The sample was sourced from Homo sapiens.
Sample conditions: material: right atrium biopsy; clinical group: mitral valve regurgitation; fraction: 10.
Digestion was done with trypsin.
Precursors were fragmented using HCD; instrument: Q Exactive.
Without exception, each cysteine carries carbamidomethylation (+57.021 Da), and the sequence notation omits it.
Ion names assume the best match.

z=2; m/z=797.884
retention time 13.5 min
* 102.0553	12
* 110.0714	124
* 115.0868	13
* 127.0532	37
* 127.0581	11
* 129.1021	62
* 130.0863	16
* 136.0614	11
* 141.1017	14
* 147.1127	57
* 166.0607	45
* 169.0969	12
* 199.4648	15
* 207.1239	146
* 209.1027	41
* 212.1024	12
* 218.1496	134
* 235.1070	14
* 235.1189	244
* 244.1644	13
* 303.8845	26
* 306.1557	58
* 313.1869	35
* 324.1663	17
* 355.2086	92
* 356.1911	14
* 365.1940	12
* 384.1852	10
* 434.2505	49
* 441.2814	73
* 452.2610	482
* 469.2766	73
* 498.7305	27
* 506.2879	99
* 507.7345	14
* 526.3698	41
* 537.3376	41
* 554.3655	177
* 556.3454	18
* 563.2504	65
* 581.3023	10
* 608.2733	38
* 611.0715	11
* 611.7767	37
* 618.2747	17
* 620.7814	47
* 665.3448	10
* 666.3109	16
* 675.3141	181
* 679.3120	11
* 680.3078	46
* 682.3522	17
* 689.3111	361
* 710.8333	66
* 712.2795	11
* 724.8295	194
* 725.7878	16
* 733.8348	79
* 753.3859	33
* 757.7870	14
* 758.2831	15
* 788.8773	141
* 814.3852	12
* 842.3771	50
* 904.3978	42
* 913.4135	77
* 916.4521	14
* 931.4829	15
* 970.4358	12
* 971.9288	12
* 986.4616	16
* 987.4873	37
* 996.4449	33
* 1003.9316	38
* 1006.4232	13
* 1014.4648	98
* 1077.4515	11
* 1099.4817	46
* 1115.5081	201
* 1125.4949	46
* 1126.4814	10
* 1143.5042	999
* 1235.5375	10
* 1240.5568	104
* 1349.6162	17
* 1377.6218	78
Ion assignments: 147.1127 = y1+ | 218.1496 = y2+ | 355.2086 = y3+ | 452.2610 = y4+ | 581.3023 = y5+ | 682.3522 = y6+ | 753.3859 = y7+ | 916.4521 = y8+ | 987.4873 = y9+ | 608.2733 = b5+ | 679.3120 = b6+ | 842.3771 = b7+ | 913.4135 = b8+ | 1014.4648 = b9+ | 507.7345 = b9++ | 1143.5042 = b10+ | 1240.5568 = b11+ | 620.7814 = b11++ | 1377.6218 = b12+ | 689.3111 = b12++ | 724.8295 = b13++ | 129.1021 = y1-H2O+ | 130.0863 = y1-NH3+ | 434.2505 = y4-H2O+ | 996.4449 = b9-H2O+ | 498.7305 = b9-H2O++ | 1125.4949 = b10-H2O+ | 1126.4814 = b10-NH3+ | 563.2504 = b10-H2O++ | 611.7767 = b11-H2O++ | 680.3078 = b12-H2O++ | 814.3852 = a7+ | 986.4616 = a9+ | 1115.5081 = a10+ | 1349.6162 = a12+ | 788.8773 = parent-H2O++ | 207.1239 = internal-PH-CO | 209.1027 = internal-HA | 235.1070 = internal-AY | 235.1189 = internal-PH | 306.1557 = internal-PHA | 102.0553 = imm. E | 110.0714 = imm. H
Proposed sequence: SSNYRAYATEPHAK
Probability correct: 99%
Molecular formula: C69H103N21O23
Calculated mass: 1593.7536 Da
Explained intensity: 75%
Precursor neutral mass: 1593.753 Da